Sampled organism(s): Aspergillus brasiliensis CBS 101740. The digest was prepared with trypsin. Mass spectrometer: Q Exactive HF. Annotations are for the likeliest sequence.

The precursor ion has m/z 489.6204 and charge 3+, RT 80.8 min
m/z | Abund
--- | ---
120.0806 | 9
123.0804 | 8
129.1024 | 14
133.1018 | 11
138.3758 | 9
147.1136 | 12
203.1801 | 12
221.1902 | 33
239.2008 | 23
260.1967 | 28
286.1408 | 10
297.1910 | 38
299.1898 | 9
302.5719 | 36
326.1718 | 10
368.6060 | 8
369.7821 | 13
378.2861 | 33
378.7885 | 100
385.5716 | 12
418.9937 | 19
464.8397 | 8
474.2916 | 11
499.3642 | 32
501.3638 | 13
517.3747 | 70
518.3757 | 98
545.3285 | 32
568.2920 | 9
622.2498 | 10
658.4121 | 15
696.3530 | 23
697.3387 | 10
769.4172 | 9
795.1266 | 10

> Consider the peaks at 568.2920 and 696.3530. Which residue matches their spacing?
It works out to 128.0610, which fits glutamine (Q) (residue mass 128.0586).

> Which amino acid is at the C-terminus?
Lysine (K)

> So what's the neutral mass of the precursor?
Neutral mass: 1465.839 Da; formula: (m/z − 1.00728) × 3.

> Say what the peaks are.
129.1024 (y1-H2O) | 147.1136 (y1) | 260.1967 (y2) | 474.2916 (y4) | 545.3285 (y5) | 568.2920 (b5) | 658.4121 (y6) | 696.3530 (b6)

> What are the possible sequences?
#1 IPEVEQLLAVDLK, high